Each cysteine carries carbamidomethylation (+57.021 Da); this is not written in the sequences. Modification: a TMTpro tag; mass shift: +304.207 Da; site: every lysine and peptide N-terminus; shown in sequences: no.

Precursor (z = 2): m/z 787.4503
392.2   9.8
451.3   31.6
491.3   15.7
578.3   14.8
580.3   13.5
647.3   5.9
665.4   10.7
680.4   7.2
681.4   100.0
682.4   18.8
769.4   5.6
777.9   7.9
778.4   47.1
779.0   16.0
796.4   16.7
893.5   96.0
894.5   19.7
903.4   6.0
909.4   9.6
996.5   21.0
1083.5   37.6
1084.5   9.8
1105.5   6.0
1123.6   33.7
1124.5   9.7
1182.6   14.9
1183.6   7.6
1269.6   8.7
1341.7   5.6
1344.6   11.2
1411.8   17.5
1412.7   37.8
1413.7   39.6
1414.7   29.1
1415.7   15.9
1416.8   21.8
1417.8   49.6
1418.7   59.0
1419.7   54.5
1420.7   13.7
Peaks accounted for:
y1 +K 451.3
y2 +E 580.3
y3 +T 681.4
y4 +D 796.4
y5 +L 909.4
y6 +S 996.5
y7 +S 1083.5
y8 +V 1182.6
b1 +S 392.2
b2 +V 491.3
b3 +S 578.3
b4 +S 665.4
b6 +LD 893.5
b8 +TE 1123.6
b4-H2O 647.3
b8-H2O 1105.5
y3 13C 682.4
b6 13C 894.5
y7 13C 1084.5
b8 13C 1124.5
y8 13C 1183.6
Possible peptides:
1) SVSSLDTEK [almost certain]
Modified residues: only the fixed ones; Chemical formula: C55[13C]14H118N12[15N]4O24; Error: +0.3 ppm; Matched intensity: 53%; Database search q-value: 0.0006; Observed mass: 1572.886 Da; Order not fixed by the main ion series: none

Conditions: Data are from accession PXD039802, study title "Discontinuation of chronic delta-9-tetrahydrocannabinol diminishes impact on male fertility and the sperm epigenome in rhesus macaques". The sample was prepared from Macaca mulatta. Recorded for this sample: run type: fraction series; material: seminal fluid; mixed conditions: pre-THC, moderate THC, heavy THC and post-discontinuation samples plus pooled reference. Proteolysis was carried out with trypsin. Mass spectrometer: Orbitrap Fusion. Low-resolution MS/MS; allow 0.5 m/z on fragment masses.